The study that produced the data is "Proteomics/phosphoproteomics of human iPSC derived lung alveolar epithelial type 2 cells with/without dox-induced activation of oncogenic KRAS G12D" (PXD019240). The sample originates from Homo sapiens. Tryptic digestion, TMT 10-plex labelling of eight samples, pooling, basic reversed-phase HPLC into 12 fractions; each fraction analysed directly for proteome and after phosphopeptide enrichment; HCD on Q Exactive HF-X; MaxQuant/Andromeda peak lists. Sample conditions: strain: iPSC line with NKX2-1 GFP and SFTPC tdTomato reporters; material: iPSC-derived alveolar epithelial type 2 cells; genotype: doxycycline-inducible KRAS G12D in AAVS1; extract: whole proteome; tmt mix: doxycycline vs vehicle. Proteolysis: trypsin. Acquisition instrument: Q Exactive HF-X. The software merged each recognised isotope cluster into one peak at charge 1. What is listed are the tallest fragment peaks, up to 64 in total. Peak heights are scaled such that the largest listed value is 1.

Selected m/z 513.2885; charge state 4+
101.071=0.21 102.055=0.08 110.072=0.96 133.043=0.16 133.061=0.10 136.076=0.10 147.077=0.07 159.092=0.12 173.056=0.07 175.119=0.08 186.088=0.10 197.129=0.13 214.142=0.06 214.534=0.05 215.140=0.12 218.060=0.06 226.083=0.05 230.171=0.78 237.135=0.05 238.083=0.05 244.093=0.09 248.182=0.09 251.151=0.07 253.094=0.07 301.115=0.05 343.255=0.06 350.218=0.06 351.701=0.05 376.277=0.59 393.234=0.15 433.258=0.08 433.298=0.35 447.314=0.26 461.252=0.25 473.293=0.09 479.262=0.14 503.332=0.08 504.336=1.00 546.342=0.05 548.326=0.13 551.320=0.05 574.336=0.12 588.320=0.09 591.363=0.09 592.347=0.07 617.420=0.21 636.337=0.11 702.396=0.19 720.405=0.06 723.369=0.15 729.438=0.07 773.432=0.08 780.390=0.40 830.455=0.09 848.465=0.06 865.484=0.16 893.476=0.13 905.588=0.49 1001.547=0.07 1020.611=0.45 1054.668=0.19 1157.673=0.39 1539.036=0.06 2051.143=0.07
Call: [TMT6plex]-YWGSGLHDK[TMT6plex]N[Deamidated]GK[TMT6plex], firm
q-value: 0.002
Organism: Homo sapiens
Neutral mass: 2049.125 Da
Residues whose order the peaks leave open: W2-G3
Fragment ions: {"imm H": 110.072, "intact tag": 230.171, "y1": 376.277, "y4": 905.588, "y5": 1020.611, "b5": 780.390, "y6": 1157.673, "y2": 433.298, "a6": 865.484, "b1": 393.234, "b4": 723.369, "y3": 548.326, "b6": 893.476, "imm W": 159.092, "b3": 636.337, "imm Y": 136.076, "int DK[TMT6plex]N[Deamidated]": 588.320, "int DK[TMT6plex]": 473.293, "int HD": 253.094, "int LH": 251.151, "int N[Deamidated]G": 173.056, "a2": 551.320}